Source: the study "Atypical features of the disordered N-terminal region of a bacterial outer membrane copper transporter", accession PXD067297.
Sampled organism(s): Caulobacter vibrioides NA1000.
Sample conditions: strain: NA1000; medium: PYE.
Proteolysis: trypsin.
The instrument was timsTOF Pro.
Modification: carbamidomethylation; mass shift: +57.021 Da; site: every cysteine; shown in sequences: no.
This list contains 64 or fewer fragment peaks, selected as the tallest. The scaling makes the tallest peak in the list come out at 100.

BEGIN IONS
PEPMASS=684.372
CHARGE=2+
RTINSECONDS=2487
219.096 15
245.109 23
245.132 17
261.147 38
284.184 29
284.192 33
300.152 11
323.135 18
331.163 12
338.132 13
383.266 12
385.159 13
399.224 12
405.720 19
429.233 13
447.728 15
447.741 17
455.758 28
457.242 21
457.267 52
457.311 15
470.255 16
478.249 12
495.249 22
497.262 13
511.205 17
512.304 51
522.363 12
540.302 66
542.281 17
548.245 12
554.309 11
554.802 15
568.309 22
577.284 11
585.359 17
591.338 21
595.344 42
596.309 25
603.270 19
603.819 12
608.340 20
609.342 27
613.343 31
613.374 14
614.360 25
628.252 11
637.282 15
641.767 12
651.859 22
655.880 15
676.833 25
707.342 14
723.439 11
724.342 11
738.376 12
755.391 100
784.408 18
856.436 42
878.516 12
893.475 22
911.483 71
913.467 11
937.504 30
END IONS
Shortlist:
* AVLVETPSNPVLE (0.99)
Mods: none | Monoisotopic mass: 1366.7344 Da | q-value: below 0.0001 | From protein: O-succinylhomoserine sulfhydrylase (metZ, A0A0H3C9I9) | Location: 152-164 | Neutral mass: 1366.729 Da | Peptide ends: one end was not made by the enzyme
Assigned peaks:
261.147 y2+
457.267 y4+
755.391 y7+
856.436 y8+
284.192 b3+
383.266 b4+
512.304 b5+
911.483 b9+
738.376 y7-NH3+
595.344 b6-H2O+
893.475 b9-H2O+
608.340 int. PSNPVL